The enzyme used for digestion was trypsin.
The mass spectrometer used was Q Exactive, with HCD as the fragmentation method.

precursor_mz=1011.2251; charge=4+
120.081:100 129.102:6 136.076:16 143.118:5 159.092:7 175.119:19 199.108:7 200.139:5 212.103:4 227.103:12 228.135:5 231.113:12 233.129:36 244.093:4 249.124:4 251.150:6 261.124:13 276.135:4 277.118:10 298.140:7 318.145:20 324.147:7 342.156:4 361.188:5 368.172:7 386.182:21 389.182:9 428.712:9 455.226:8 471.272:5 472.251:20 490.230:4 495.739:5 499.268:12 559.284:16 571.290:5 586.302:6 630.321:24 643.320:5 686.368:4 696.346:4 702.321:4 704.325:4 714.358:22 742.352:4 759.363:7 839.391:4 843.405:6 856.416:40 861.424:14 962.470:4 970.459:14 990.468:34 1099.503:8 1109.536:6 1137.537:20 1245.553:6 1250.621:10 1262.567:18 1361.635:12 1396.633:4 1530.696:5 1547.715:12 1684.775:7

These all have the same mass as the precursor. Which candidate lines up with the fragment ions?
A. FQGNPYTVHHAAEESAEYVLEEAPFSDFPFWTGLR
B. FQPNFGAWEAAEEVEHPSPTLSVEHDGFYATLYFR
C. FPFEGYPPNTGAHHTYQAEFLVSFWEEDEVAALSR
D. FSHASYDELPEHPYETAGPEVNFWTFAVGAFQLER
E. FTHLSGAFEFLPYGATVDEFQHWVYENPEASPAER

E, which is FTHLSGAFEFLPYGATVDEFQHWVYENPEASPAER. The matched b and y ions number 2 for A, 3 for B, 1 for C, 1 for D and 25 for E.

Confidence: 0.99
Assignments:
* 120.081 = immonium F
* 136.076 = immonium Y
* 159.092 = immonium W
* 175.119 = y1
* 199.108 = internal-PE-CO
* 212.103 = internal-NP
* 227.103 = internal-PE
* 231.113 = b2-H2O
* 233.129 = internal-PY-CO
* 244.093 = internal-EN
* 249.124 = b2
* 251.150 = internal-HL
* 261.124 = internal-PY
* 276.135 = internal-FQ
* 277.118 = internal-FE
* 298.140 = internal-PEA
* 318.145 = internal-PYG
* 324.147 = internal-HW
* 368.172 = b3-H2O
* 386.182 = b3
* 389.182 = internal-PYGA
* 428.712 = y8²⁺
* 455.226 = y4-NH3
* 471.272 = a4
* 472.251 = y4
* 490.230 = internal-PYGAT
* 495.739 = b9²⁺
* 499.268 = b4
* 559.284 = y5
* 586.302 = b5
* 630.321 = y6
* 643.320 = b6
* 686.368 = a7
* 696.346 = b7-H2O
* 714.358 = b7
* 759.363 = y7
* 839.391 = y8-NH3
* 856.416 = y8
* 861.424 = b8
* 962.470 = a9
* 970.459 = y9
* 990.468 = b9
* 1099.503 = y10
* 1109.536 = a10
* 1137.537 = b10
* 1250.621 = b11
* 1262.567 = y11
* 1361.635 = y12
* 1396.633 = y24²⁺
* 1530.696 = y13-NH3
* 1547.715 = y13
* 1684.775 = y14